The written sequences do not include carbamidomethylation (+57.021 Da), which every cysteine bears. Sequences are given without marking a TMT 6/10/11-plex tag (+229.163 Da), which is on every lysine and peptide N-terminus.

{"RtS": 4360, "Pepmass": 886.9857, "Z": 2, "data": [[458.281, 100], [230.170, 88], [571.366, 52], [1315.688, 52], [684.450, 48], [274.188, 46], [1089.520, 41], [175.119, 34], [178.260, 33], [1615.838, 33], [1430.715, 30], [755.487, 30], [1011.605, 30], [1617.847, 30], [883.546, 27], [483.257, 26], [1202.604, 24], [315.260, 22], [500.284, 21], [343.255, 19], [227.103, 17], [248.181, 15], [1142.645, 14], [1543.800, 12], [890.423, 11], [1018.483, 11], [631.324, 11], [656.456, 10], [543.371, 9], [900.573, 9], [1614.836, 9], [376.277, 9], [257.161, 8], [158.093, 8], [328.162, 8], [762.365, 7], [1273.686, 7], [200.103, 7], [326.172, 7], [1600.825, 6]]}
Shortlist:
#1 LDLIAQQMMPEVR | 99%
Modified residues: only the fixed ones
Chemical formula: C74[13C]4H134N19[15N]O22S2
Monoisotopic mass: 1771.9528 Da
Precursor mass error: +2.3 ppm
Share of listed intensity explained: 84%
Bonds covered: 11 of 12
From protein: ATPase, H+ transporting, lysosomal V1 subunit E1 (Atp6v1e1, A0A8C2MES9)
Observed mass: 1771.957 Da
Residues the ladder does not order: P10-E11
Interpreted peaks: 175.12 (y1); 274.19 (y2); 500.28 (y4); 631.32 (y5); 762.37 (y6); 890.42 (y7); 1018.48 (y8); 1089.52 (y9); 1202.60 (y10); 1315.69 (y11); 1430.72 (y12); 343.26 (b1); 458.28 (b2); 571.37 (b3); 684.45 (b4); 755.49 (b5); 883.55 (b6); 1011.61 (b7); 1142.65 (b8); 1273.69 (b9); 158.09 (y1-NH3); 257.16 (y2-NH3); 483.26 (y4-NH3); 315.26 (a1); 543.37 (a3); 656.46 (a4); 200.10 (internal AQ); 227.10 (internal PE); 326.17 (internal PEV); 328.16 (internal AQQ); 230.17 (intact tag)

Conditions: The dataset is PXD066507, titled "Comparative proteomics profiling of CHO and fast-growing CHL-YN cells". Sample organism: Cricetulus griseus. Experimental condition: tmt channels: CHO-K1-IgG cells, CHL-YN-IgG cells, lung tissue (triplicates); fraction: 24. Digestion protease: trypsin. Mass spectrometer: Orbitrap Fusion Lumos. Fragmentation method: HCD.